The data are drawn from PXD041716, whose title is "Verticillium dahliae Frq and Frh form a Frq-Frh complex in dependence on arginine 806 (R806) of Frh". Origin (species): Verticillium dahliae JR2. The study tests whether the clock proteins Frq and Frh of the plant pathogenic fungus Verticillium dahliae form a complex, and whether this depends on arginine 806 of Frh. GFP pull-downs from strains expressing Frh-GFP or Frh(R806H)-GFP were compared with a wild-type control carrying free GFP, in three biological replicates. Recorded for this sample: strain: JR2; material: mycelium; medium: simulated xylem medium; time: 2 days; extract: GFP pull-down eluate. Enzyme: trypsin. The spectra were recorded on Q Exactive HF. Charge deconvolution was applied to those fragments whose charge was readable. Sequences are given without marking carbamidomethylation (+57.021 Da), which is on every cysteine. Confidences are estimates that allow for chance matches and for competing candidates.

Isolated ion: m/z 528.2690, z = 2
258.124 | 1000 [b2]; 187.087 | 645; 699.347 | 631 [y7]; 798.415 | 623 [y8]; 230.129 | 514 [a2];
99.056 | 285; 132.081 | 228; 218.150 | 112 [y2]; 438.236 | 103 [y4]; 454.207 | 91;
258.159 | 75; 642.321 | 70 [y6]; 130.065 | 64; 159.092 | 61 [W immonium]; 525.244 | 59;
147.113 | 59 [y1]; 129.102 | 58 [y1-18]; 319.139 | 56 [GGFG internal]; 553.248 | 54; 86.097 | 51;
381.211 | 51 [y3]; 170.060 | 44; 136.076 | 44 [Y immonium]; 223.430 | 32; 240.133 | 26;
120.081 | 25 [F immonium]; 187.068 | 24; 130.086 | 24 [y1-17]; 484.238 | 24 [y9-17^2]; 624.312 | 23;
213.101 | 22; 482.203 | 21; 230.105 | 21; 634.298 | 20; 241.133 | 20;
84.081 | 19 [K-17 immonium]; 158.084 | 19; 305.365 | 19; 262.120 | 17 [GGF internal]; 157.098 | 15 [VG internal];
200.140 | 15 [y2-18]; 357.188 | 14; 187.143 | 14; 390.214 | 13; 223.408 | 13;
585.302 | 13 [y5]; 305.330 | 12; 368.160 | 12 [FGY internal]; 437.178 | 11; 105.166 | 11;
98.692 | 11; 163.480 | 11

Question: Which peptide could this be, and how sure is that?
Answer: AWVGGFGYAK (high, 99%)